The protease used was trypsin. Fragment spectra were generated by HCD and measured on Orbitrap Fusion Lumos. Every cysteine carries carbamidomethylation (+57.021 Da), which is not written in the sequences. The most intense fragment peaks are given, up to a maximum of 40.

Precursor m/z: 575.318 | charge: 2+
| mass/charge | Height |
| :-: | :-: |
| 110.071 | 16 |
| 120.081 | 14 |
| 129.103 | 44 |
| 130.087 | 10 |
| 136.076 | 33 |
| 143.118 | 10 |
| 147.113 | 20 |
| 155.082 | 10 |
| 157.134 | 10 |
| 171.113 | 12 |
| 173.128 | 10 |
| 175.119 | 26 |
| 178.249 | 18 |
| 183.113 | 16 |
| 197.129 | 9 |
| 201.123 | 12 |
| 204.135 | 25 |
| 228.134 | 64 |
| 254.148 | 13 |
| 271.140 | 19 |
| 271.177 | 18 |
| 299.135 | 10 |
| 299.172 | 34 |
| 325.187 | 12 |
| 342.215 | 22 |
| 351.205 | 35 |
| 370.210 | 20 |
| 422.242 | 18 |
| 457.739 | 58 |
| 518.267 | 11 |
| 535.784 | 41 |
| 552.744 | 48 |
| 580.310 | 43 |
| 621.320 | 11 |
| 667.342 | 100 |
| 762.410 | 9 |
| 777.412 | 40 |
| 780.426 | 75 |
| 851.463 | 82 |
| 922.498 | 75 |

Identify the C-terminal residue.
K (lysine).

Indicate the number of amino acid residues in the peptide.
13 residues.

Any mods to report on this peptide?
Modifications to report: none.

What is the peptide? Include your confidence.
AGVAALSGTAFGK
Estimated confidence: 99%

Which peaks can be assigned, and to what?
{"imm F": 120.081, "y1-H2O": 129.103, "y1-NH3": 130.087, "internal-VA-CO": 143.118, "y1": 147.113, "internal-VA": 171.113, "internal-LS-CO": 173.128, "internal-LS-H2O": 183.113, "internal-LS": 201.123, "y2": 204.135, "b3": 228.134, "a4": 271.177, "b4": 299.172, "a5": 342.215, "y3": 351.205, "b5": 370.210, "y4": 422.242, "y6": 580.310, "y7": 667.342, "y8-H2O": 762.410, "y8": 780.426, "y9": 851.463, "y10": 922.498}

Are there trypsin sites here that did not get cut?
Zero.

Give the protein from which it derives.
Aminotransferase (Moth_1955, Q2RH36), residues 348 to 360; number of other genes with the same peptide: 1.

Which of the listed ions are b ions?
b3, b4 and b5.